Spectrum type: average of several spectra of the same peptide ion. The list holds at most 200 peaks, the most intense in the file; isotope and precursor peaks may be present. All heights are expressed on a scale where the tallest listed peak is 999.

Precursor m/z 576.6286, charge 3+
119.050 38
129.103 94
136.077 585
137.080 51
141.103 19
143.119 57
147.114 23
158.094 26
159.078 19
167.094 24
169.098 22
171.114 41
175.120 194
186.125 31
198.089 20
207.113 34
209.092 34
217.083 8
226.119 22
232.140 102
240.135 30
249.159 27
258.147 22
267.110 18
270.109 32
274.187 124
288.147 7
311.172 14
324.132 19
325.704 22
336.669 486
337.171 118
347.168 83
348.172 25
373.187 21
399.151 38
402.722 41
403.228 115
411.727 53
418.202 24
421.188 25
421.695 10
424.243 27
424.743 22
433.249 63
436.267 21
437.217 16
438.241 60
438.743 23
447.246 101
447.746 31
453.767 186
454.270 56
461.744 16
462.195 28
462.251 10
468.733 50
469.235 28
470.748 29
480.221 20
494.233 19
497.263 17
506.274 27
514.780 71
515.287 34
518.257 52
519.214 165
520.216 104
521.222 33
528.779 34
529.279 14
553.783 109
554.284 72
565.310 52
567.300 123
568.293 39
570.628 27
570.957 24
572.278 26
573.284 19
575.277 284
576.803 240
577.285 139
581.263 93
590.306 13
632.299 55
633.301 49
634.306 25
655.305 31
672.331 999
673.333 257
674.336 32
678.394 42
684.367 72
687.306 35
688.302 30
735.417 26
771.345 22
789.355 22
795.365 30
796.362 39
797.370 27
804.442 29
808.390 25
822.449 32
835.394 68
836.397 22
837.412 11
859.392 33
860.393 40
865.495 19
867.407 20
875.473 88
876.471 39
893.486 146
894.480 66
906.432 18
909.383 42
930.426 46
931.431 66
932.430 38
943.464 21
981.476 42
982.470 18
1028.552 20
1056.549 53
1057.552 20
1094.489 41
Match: [Carbamidomethyl]-IKHEIGSAYPGDEVR, 0.80 or IKH[Carbamidomethyl]EIGSAYPGDEVR, 0.15
These differ only in where the modification sits.
From protein: Cell shape-determining protein MreB (mreB, P0A9X4)
Position in protein: 218-232
Protein's organism: Escherichia coli
What each peak is (top candidate): y1 = 175.120, y2 = 274.187, y3 = 403.228, y4 = 518.257, y6 = 672.331, y6^2 = 336.669, y7 = 835.394, y7^2 = 418.202, y8 = 906.432, b1 = 171.114, b3 = 436.267, b4 = 565.310, b5 = 678.394, b6 = 735.417, b7 = 822.449, b7^2 = 411.727, b8 = 893.486, b8^2 = 447.246, b9 = 1056.549, b9^2 = 528.779, y1-17 = 158.094, y6-17 = 655.305, b2-18^2 = 141.103, b7-18 = 804.442, b7-18^2 = 402.722, b8-18 = 875.473, b8-18^2 = 438.241, b10-18^2 = 568.293, a1 = 143.119, a8 = 865.495, a9 = 1028.552, prec-18^3 = 570.628, int SA = 159.078, int IGS-18 = 240.135, int IGS = 258.147, int HE = 267.110, int PGD = 270.109, int PGDE = 399.151, int HEIG = 437.217, imm Y = 136.077, imm Y isotope = 137.080, y6^2 isotope = 337.171, b8-18^2 isotope = 438.743, b8^2 isotope = 447.746, b9^2 isotope = 529.279, prec-18^3 isotope = 570.957, y6 isotope = 673.333, y6 2nd isotope = 674.336, y7 isotope = 836.397, y7 2nd isotope = 837.412, b8-18 isotope = 876.471, b8 isotope = 894.480, b9 isotope = 1057.552

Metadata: The sample was obtained from Escherichia coli. Precursors were fragmented using HCD.